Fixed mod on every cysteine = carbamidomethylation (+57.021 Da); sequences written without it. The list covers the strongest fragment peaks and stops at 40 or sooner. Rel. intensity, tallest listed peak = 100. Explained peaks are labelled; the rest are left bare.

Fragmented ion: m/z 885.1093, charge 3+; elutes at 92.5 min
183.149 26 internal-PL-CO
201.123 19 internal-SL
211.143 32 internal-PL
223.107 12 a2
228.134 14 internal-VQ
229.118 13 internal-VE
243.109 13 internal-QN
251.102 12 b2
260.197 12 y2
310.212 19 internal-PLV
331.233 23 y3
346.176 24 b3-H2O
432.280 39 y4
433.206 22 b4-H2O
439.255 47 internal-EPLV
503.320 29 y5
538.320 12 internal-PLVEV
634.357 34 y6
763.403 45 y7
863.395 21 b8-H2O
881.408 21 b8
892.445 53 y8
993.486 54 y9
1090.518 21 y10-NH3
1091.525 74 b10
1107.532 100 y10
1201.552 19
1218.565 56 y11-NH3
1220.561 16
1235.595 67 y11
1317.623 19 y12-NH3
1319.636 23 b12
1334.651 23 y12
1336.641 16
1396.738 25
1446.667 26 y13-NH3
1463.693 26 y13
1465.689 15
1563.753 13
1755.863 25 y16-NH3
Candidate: YSLSLGMEPLVEVQNTEEMATAIK
Reliability: secure
Modifications: none
Molecular formula: C115H189N27O40S2
Calculated mass: 2652.3027 Da
Backbone bonds with an ion: 15 of 23
From protein: Uncharacterized protein (SMACR_02229, A0A8S8ZSZ6)
Residues whose order the peaks leave open: Y1-S2, L3-E8, P9-L10, I23-K24

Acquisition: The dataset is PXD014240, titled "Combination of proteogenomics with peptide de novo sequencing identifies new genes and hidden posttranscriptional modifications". Sample source (organism): Sordaria macrospora. The sample: strain: R19027 (wild type); genotype: wild type; genome: PRJNA391581; material: mycelium; time: 7 days; medium: BMM liquid medium; method: trypsin digestion, pH 8. The peptides come from proteins digested with trypsin.